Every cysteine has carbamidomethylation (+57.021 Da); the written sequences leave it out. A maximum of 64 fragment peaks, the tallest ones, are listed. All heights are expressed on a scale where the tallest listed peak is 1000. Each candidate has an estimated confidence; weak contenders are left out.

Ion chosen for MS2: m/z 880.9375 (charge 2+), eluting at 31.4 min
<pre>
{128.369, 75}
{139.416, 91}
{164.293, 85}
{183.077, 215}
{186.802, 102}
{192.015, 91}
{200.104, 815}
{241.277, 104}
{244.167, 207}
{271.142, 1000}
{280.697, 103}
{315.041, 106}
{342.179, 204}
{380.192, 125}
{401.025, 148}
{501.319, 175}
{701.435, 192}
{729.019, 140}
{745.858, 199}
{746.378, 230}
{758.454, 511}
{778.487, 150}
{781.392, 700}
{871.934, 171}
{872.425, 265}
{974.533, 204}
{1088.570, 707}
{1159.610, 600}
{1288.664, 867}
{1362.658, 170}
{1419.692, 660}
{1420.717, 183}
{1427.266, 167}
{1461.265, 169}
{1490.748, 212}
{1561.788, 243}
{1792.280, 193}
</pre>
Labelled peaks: 244.167: y(2) +PK | 501.319: y(4) +TR | 701.435: y(6) +SL | 758.454: y(7) +G | 974.533: y(9) +SE | 1088.570: y(10) +N | 1159.610: y(11) +A | 1288.664: y(12) +E | 1419.692: y(13) +M | 1490.748: y(14) +A | 745.858: y(14)^2 | 1561.788: y(15) +A | 781.392: y(15)^2 | 200.104: b(2) +AQ | 271.142: b(3) +A | 342.179: b(4) +A | 183.077: b(2)-NH3 | 871.934: prec-H2O^2 | 872.425: prec-NH3^2
Suggested sequence: AQAAMEANSEGSLTRPK
Posterior probability: 99%
Modifications: none | Mass error: +4.6 ppm | Bond coverage: 11 of 16 | From protein: Complexin-1 (CPLX1, O14810) | Species: Homo sapiens | Order not shown by the fragments: A1-Q2, S9-E10, S12-L13, T14-R15, P16-K17

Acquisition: Taxon: Homo sapiens. Fragmented using HCD.